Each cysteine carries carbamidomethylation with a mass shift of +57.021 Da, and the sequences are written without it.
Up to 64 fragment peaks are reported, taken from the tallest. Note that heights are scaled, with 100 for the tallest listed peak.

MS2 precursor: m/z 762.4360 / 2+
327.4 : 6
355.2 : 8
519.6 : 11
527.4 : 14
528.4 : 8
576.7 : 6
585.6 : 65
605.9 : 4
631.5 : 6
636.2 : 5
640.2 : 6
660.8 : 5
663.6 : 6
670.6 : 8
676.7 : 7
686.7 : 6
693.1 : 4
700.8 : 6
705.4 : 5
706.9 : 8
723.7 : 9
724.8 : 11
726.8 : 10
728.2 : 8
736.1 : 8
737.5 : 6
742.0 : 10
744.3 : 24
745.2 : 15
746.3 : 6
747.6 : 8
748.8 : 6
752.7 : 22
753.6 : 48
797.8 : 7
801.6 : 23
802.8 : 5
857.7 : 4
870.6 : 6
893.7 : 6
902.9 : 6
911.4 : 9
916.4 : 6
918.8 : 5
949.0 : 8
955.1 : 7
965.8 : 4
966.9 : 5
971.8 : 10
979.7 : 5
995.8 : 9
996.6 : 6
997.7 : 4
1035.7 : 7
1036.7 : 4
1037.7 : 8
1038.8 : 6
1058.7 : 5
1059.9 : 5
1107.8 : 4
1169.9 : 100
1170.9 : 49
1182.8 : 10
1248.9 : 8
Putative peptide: ALGLPTGLGIVCAGPK (0.90)
Mods: only the fixed ones
Chemical formula: C68H118N18O19S
Error: +2.2 ppm
Backbone bonds with an ion: 6 of 15
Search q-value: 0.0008
Order not shown by the fragments: A1-L2, G3-L4, P5-T6, G7-L8, V11-K16
Labelled peaks:
327.4 : 6 [a4]
355.2 : 8 [b4 or y4-NH3]
519.6 : 11 [unassigned]
527.4 : 14 [unassigned]
528.4 : 8 [unassigned]
576.7 : 6 [unassigned]
585.6 : 65 [y12(2+)]
605.9 : 4 [unassigned]
631.5 : 6 [y6]
636.2 : 5 [unassigned]
640.2 : 6 [unassigned]
660.8 : 5 [unassigned]
663.6 : 6 [unassigned]
670.6 : 8 [y14(2+)]
676.7 : 7 [unassigned]
686.7 : 6 [unassigned]
693.1 : 4 [unassigned]
700.8 : 6 [unassigned]
705.4 : 5 [unassigned]
706.9 : 8 [unassigned]
723.7 : 9 [b8]
724.8 : 11 [unassigned]
726.8 : 10 [unassigned]
728.2 : 8 [unassigned]
736.1 : 8 [unassigned]
737.5 : 6 [unassigned]
742.0 : 10 [unassigned]
744.3 : 24 [y7]
745.2 : 15 [y7+i]
746.3 : 6 [unassigned]
747.6 : 8 [unassigned]
748.8 : 6 [unassigned]
752.7 : 22 [a9]
753.6 : 48 [prec-H2O(2+)]
797.8 : 7 [unassigned]
801.6 : 23 [y8]
802.8 : 5 [y8+i]
857.7 : 4 [unassigned]
870.6 : 6 [unassigned]
893.7 : 6 [b10]
902.9 : 6 [unassigned]
911.4 : 9 [unassigned]
916.4 : 6 [unassigned]
918.8 : 5 [unassigned]
949.0 : 8 [unassigned]
955.1 : 7 [unassigned]
965.8 : 4 [unassigned]
966.9 : 5 [unassigned]
971.8 : 10 [y10]
979.7 : 5 [unassigned]
995.8 : 9 [unassigned]
996.6 : 6 [unassigned]
997.7 : 4 [unassigned]
1035.7 : 7 [unassigned]
1036.7 : 4 [unassigned]
1037.7 : 8 [unassigned]
1038.8 : 6 [unassigned]
1058.7 : 5 [unassigned]
1059.9 : 5 [unassigned]
1107.8 : 4 [unassigned]
1169.9 : 100 [y12]
1170.9 : 49 [y12+i]
1182.8 : 10 [unassigned]
1248.9 : 8 [unassigned]

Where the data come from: Derived from Selaginella moellendorffii. enzyme=trypsin. Instrument for these spectra: Orbitrap Fusion Lumos. Fragment m/z values are accurate only to about 0.5.